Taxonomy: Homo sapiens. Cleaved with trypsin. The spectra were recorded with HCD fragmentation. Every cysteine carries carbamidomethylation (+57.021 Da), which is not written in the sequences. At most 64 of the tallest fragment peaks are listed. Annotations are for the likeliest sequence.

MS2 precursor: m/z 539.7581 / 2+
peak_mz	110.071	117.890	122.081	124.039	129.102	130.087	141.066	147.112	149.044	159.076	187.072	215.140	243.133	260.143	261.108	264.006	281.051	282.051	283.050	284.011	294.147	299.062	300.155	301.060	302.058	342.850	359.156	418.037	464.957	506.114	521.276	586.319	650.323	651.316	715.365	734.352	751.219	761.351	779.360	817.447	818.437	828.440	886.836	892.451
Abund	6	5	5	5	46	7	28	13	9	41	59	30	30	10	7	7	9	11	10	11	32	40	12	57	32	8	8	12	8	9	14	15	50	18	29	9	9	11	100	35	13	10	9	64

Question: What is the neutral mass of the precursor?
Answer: It is 1077.502 Da, since (m/z − 1.00728) × 2 gives that value.

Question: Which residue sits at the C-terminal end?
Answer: That is lysine (K).

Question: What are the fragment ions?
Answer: y1 147.112, y2 294.147, y4 521.276, y5 650.323, y6 779.360, y7 892.451, b2 187.072, b3 300.155, y1-H2O 129.102, y1-NH3 130.087, y5-CH4SO 586.319, y6-CH4SO 715.365, y6-H2O 761.351, a2 159.076, internal EI-CO 215.140, internal EI 243.133

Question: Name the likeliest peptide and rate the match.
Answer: GEIEENLM[Oxidation]K (0.99)

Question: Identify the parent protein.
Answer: Centromere protein F (CENPF, P49454), residues 861 to 869.

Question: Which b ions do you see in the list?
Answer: b2 and b3.

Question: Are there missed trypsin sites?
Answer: Missed sites: 0.

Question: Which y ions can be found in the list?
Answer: y1, y2, y4, y5, y6 and y7.